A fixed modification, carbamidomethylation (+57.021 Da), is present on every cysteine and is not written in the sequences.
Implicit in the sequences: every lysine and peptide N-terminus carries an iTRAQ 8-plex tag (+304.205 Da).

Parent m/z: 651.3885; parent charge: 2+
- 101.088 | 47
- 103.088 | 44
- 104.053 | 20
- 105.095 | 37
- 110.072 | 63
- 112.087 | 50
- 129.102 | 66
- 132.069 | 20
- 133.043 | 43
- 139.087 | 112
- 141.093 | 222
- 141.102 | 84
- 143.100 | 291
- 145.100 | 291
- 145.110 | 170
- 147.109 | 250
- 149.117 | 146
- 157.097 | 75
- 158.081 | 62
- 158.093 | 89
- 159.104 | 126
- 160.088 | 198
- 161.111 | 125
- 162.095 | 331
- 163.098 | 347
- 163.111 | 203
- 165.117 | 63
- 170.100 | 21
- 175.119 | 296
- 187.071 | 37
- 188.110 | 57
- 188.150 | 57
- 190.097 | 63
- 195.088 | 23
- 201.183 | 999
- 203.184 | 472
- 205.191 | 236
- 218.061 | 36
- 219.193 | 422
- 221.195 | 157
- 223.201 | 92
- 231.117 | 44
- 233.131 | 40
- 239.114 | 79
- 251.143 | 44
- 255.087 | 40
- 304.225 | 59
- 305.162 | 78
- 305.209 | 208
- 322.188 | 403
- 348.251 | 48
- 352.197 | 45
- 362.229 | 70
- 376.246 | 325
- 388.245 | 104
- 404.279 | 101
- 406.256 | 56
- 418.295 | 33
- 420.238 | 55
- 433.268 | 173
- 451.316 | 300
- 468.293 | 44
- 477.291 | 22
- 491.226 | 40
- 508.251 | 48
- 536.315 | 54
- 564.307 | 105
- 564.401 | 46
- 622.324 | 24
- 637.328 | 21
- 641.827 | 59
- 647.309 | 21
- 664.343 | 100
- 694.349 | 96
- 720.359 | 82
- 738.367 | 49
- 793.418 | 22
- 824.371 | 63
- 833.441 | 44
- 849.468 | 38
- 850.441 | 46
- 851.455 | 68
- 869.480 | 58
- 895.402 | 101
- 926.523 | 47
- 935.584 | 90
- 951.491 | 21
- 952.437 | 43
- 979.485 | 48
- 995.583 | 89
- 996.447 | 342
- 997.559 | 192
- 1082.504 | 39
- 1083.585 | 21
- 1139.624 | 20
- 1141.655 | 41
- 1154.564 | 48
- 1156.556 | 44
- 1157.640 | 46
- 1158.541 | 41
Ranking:
1. AGMSSLK | 90%
Molecular formula: C42[13C]14H100N14[15N]2O16S
Monoisotopic mass: 1300.7634 Da
Precursor mass error: -0.8 ppm
Intensity explained: 14%
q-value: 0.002
Observed mass: 1300.762 Da
Assignments: imm. M at 104.053, intact tag at 305.209, a1 at 348.251, b1 at 376.246, b2 at 433.268, y1 at 451.316, a3 at 536.315, b3 at 564.307, y2 at 564.401, b5-18 at 720.359, b5 at 738.367, b6-18 at 833.441, b6 at 851.455, y6 at 926.523

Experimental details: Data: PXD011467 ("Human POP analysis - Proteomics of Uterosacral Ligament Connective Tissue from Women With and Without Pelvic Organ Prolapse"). The origin of the sample is Homo sapiens. The sample: material: uterosacral ligament connective tissue. Proteins were digested with trypsin. Which instrument? Q Exactive.